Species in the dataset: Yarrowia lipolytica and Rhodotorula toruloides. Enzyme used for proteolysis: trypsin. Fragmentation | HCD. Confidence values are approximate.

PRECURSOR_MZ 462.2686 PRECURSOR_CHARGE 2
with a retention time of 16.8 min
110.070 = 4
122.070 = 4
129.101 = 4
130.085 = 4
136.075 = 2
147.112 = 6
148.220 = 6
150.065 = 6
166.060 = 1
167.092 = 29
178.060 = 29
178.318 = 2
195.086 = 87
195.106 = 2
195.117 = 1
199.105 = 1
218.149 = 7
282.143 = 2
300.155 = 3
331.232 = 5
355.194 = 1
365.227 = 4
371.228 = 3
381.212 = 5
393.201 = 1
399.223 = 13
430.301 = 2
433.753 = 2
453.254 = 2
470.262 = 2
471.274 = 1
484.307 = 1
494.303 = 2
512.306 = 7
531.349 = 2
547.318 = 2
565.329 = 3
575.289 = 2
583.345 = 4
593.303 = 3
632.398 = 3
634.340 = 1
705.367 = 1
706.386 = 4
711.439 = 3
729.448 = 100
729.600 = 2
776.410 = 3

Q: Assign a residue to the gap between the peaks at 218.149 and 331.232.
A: Between the peaks lies a gap of 113.083, matching leucine or isoleucine (L/I), for which the residue mass is 113.084.

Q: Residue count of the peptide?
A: 9 amino acid residues.

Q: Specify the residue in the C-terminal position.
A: Lysine (K)

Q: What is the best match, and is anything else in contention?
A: GHPTTVIAK
Certainty: very strong
Could also be: none in contention

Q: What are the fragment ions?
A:
729.45,y7+
195.09,b2+
167.09,a2+
399.22,int(PTTV)
512.31,int(PTTVI)
218.15,y2+
147.11,y1+
331.23,y3+
583.35,int(PTTVIA)
129.10,y1-H2O+
110.07,imm H
365.23,y7++
706.39,b7+
130.09,y1-NH3+
593.30,b6+
300.16,int(PTT)
632.40,y6+
711.44,y7-H2O+
282.14,int(PTT-H2O)
531.35,y5+
575.29,b6-H2O+
430.30,y4+
433.75,y8++
199.11,int(PT)

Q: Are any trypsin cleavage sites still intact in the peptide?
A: Zero missed sites.

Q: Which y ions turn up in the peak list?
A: y1, y2, y3, y4, y5, y6, y7 and y8.

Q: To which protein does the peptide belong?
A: 60S ribosomal protein L36 (FGENESH: predicted gene_11.77, A0A061B474, Rhodotorula toruloides), residues 14 to 22.

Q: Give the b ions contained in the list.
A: b2, b6 and b7.